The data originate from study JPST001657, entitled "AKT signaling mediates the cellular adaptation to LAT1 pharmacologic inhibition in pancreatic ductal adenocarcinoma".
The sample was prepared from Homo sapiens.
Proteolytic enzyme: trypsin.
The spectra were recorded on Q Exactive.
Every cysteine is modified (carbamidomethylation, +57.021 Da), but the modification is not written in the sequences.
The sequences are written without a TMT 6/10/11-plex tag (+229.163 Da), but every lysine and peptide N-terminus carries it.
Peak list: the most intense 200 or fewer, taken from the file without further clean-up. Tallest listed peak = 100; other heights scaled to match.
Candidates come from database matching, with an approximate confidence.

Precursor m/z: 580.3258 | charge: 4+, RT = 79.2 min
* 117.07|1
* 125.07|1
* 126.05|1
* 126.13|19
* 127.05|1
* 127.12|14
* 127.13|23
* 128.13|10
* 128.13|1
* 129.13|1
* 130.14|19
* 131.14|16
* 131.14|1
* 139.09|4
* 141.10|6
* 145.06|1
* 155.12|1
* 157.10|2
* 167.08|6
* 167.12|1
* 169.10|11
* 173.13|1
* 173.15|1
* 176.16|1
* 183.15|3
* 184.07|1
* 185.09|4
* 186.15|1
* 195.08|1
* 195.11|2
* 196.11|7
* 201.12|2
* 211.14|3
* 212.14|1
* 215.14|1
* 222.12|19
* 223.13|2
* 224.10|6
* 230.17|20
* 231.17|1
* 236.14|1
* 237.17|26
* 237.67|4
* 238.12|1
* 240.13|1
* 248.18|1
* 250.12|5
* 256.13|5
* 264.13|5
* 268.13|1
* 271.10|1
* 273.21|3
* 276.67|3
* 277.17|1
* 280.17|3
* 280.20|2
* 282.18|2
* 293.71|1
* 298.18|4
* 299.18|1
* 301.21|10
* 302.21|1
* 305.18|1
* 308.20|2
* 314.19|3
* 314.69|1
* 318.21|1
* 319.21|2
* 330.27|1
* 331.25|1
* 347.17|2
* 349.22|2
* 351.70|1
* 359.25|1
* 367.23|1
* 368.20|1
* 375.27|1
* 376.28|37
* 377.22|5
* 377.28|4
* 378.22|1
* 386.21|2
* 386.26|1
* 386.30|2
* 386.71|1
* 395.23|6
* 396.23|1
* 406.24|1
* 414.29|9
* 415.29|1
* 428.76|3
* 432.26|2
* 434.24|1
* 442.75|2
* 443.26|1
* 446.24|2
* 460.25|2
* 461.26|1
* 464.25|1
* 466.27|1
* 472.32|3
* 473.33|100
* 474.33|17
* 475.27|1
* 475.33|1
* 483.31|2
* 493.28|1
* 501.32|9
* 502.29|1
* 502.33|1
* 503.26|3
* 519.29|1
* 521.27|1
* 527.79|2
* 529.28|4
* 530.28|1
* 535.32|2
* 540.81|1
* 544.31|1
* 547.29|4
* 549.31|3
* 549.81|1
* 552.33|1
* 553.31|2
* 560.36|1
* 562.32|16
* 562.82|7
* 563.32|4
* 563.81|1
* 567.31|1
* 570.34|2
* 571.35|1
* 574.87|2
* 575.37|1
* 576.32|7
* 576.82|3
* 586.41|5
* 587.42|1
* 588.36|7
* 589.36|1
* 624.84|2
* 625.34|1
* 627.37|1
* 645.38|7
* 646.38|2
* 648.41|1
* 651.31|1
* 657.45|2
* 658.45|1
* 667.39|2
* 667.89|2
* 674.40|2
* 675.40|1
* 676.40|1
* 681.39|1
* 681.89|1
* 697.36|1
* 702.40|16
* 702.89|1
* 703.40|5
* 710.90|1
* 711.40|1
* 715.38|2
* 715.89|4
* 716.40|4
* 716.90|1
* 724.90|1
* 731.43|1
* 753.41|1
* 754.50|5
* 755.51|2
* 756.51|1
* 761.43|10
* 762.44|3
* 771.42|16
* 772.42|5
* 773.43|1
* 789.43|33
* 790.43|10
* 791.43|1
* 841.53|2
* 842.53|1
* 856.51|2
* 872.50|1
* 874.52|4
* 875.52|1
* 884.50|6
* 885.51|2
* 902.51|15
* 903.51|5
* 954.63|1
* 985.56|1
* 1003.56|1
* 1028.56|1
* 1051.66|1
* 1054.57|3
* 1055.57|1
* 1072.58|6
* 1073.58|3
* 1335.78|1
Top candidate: ALSSGGSITS[Phospho]PPLSPALPK
Certainty: almost certain
Could also be: nothing close
Modified residues: phosphorylation on S10 | Theoretical neutral mass: 2317.2700 Da | Bond coverage: 18 of 18 | Protein match: GRB10-interacting GYF protein 2 (GIGYF2, Q6Y7W6) | Residues: 17-35 | Taxon: Homo sapiens | Precursor neutral mass: 2317.274 Da
Fragment matches: 117.07 [internal SG-CO], 126.13 [reporter], 127.05 [internal SG-H2O], 127.12 [reporter], 127.13 [reporter], 128.13 [reporter], 128.13 [reporter], 129.13 [reporter], 130.14 [reporter], 131.14 [reporter], 131.14 [reporter], 141.10 [internal PA-CO], 145.06 [internal SG], 157.10 [internal SP-CO], 167.08 [internal SP-H2O], 167.12 [internal PP-CO], 169.10 [internal PA], 173.13 [internal LS-CO], 183.15 [internal PL-CO], 185.09 [internal SP], 195.11 [internal PP], 201.12 [internal LS], 211.14 [internal PL], 215.14 [internal IT], 230.17 [intact tag], 231.17 [intact tag M+1], 237.17 [y2++], 237.67 [y2++ M+1], 238.12 [internal SPA-H2O], 256.13 [internal SPA], 273.21 [a1], 280.17 [internal PLS-H2O], 282.18 [internal PAL], 293.71 [y3++], 298.18 [internal PLS], 299.18 [internal PLS M+1], 301.21 [b1], 302.21 [b1 M+1], 308.20 [internal PPL], 359.25 [y1-NH3], 376.28 [y1], 377.28 [y1 M+1], 386.30 [a2], 395.23 [internal PPLS], 396.23 [internal PPLS M+1], 414.29 [b2], 415.29 [b2 M+1], 466.27 [internal PLSPA], 473.33 [y2], 474.33 [y2 M+1], 475.33 [y2 M+2], 483.31 [b3-H2O], 501.32 [b3], 502.33 [b3 M+1], 560.36 [a4], 563.32 [internal PPLSPA], 570.34 [b4-H2O], 571.35 [b4-H2O M+1], 574.87 [y9++], 575.37 [y9++ M+1], 586.41 [y3], 587.42 [y3 M+1], 588.36 [b4], 589.36 [b4 M+1], 627.37 [b5-H2O], 645.38 [b5], 646.38 [b5 M+1], 657.45 [y4], 658.45 [y4 M+1], 674.40 [a6], 675.40 [a6 M+1], 702.40 [b6], 703.40 [b6 M+1], 754.50 [y5], 755.51 [y5 M+1], 756.51 [y5 M+2], 761.43 [a7], 762.44 [a7 M+1], 771.42 [b7-H2O], 772.42 [b7-H2O M+1], 773.43 [precursor+++], 789.43 [b7], 790.43 [b7 M+1], 791.43 [b7 M+2], 841.53 [y6], 842.53 [y6 M+1], 874.52 [a8], 875.52 [a8 M+1], 884.50 [b8-H2O], 885.51 [b8-H2O M+1], 902.51 [b8], 903.51 [b8 M+1], 954.63 [y7], 1003.56 [b9], 1051.66 [y8], 1072.58 [b10-H3PO4], 1073.58 [b10-H3PO4 M+1]